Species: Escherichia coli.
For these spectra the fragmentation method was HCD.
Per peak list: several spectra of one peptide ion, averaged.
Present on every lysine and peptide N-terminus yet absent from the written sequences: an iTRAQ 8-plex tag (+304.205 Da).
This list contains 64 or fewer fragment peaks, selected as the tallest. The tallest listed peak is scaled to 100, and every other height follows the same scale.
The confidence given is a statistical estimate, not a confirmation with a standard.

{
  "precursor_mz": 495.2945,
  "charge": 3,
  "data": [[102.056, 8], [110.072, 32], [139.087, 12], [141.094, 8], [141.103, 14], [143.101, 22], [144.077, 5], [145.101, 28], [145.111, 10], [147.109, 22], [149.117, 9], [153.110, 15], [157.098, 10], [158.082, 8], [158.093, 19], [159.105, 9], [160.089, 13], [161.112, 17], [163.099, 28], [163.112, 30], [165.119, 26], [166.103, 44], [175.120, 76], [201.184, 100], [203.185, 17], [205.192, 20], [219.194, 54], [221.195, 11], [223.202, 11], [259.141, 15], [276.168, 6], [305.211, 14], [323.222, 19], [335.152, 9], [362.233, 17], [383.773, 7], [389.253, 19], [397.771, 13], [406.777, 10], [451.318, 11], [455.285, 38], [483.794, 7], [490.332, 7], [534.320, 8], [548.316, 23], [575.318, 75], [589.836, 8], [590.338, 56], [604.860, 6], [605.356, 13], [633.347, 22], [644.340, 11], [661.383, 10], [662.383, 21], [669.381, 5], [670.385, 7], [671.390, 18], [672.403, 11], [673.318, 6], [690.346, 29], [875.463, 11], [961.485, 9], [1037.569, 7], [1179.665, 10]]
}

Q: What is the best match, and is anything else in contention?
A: GKN[Deamidated]GELTR (prob. 0.99)

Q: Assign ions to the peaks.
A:
| m/z | ion |
|---|---|
| 175.120 | y1 |
| 276.168 | y2 |
| 389.253 | y3 |
| 575.318 | y5 |
| 690.346 | y6 |
| 362.233 | b1 |
| 397.771 | b2++ |
| 455.285 | b3++ |
| 483.794 | b4++ |
| 548.316 | b5++ |
| 604.860 | b6++ |
| 158.093 | y1-NH3 |
| 259.141 | y2-NH3 |
| 673.318 | y6-NH3 |
| 605.356 | int(KN[Deamidated]G) |
| 102.056 | Imm-E |
| 305.211 | cleaved tag |

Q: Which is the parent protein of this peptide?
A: Large ribosomal subunit protein uL6 (rplF, P0AG55), residues 28 to 35.

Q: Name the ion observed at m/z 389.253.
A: That peak, m/z 389.253, is y3: the last 3 residues (LTR), charge 1+.

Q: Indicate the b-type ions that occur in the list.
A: b1, b2, b3, b4, b5 and b6.

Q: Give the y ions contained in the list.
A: y1, y2, y3, y5 and y6.